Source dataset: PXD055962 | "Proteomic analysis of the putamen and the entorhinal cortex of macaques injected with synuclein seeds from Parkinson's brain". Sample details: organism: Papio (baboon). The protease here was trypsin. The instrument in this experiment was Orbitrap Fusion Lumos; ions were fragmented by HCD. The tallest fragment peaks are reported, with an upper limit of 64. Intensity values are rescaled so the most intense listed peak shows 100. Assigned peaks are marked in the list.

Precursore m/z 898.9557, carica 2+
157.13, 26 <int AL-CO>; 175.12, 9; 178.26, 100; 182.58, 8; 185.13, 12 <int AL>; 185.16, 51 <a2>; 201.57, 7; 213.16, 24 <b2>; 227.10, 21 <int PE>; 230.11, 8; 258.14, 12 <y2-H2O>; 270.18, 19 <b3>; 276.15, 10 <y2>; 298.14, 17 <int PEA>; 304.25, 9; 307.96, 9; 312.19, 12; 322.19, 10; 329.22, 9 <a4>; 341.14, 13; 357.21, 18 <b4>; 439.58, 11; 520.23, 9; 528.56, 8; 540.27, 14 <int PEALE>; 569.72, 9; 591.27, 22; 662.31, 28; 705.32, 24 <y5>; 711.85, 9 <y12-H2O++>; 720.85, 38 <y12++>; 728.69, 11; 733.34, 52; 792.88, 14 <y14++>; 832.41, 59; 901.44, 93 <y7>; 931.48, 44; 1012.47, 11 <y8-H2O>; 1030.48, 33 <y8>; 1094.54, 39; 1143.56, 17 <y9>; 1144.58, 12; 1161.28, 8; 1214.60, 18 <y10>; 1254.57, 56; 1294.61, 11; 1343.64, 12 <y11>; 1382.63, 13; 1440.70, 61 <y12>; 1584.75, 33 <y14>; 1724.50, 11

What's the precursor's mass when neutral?
It is 1795.897 Da, since (m/z − 1.00728) × 2 gives that value.

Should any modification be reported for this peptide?
No modification to report.

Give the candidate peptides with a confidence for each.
{"VLGSPEALEPVHYEEK": 0.99}

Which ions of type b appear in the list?
b2, b3 and b4.